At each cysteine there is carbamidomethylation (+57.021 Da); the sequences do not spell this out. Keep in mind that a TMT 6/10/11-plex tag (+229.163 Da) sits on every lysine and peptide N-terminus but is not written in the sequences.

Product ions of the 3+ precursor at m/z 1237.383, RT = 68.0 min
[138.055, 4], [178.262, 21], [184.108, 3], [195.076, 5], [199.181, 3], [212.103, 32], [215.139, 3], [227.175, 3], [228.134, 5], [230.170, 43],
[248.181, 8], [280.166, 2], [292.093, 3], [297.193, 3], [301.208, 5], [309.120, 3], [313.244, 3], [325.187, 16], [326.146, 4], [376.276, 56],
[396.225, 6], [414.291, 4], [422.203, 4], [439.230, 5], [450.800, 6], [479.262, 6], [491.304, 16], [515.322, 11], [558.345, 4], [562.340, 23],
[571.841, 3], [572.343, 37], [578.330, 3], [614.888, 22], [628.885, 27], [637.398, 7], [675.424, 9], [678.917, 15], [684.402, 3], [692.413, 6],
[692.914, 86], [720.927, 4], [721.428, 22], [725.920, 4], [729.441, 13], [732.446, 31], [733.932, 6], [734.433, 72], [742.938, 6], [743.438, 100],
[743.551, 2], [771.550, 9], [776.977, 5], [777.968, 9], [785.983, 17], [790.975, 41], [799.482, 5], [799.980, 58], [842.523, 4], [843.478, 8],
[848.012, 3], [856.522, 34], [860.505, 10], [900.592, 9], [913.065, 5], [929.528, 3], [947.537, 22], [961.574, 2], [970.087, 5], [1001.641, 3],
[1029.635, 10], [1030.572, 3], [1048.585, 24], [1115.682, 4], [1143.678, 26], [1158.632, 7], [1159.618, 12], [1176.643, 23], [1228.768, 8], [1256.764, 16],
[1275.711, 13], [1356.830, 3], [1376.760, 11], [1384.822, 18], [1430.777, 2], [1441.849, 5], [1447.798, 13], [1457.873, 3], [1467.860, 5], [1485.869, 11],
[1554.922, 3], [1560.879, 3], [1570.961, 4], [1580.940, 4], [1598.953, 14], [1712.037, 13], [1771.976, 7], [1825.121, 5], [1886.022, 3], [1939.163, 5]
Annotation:
ion	m/z
b(9)++	743.438
b(8)++	692.914
b(9)-H2O++	734.433
b(10)++	799.980
y(1)	376.276
whole tag	230.170
b(10)-H2O++	790.975
b(6)++	572.343
b(11)++	856.522
internal NP	212.103
y(5)	732.446
b(7)++	628.885
b(6)	1143.678
y(8)	1048.585
y(3)	562.340
y(9)	1176.643
y(7)	947.537
b(8)	1384.822
y(2)	491.304
b(7)	1256.764
internal INP	325.187
b(10)	1598.953
y(12)	1447.798
y(10)	1275.711
b(11)	1712.037
y(9)-NH3	1159.618
y(11)	1376.760
b(9)	1485.869
b(5)++	515.322
y(6)	860.505
b(5)	1029.635
y(4)	675.424
b(4)	900.592
b(3)	771.550
y(6)-NH3	843.478
a(7)	1228.768
y(15)	1771.976
y(9)-H2O	1158.632
b(4)++	450.800
internal PNIA	396.225
b(12)++	913.065
internal NI	228.134
b(13)	1939.163
b(1)	301.208
b(9)-H2O	1467.860
b(12)	1825.121
internal INPN	439.230
b(13)++	970.087
a(6)	1115.682
b(10)-H2O	1580.940
b(2)	414.291
internal NPN	326.146
a(10)	1570.961
a(5)	1001.641
y(13)	1560.879
internal LL-CO	199.181
a(8)	1356.830
internal NP-CO	184.108
y(8)-H2O	1030.572
internal TL	215.139
y(7)-H2O	929.528
internal LL	227.175
b(11)-NH3++	848.012
y(16)	1886.022
a(9)	1457.873
b(8)-NH3++	684.402
a(3)	743.551
y(12)-NH3	1430.777
b(13)-NH3++	961.574
Leading candidate: ALKEENIQTLLINPNIATVQTSQGLADK (99%)
Modified residues: only the fixed ones; Elemental formula: C155[13C]12H284N39[15N]3O51; Explained intensity: 83%; Precursor neutral mass: 3709.127 Da; Stretches of unproven order: P14-N15

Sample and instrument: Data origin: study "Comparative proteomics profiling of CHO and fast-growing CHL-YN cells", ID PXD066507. The sample was sourced from Cricetulus griseus. Sample conditions: tmt channels: CHO-K1-IgG cells, CHL-YN-IgG cells, lung tissue (triplicates); fraction: 12. Enzyme used for proteolysis: trypsin. The instrument was Orbitrap Fusion Lumos, and the fragmentation method was HCD.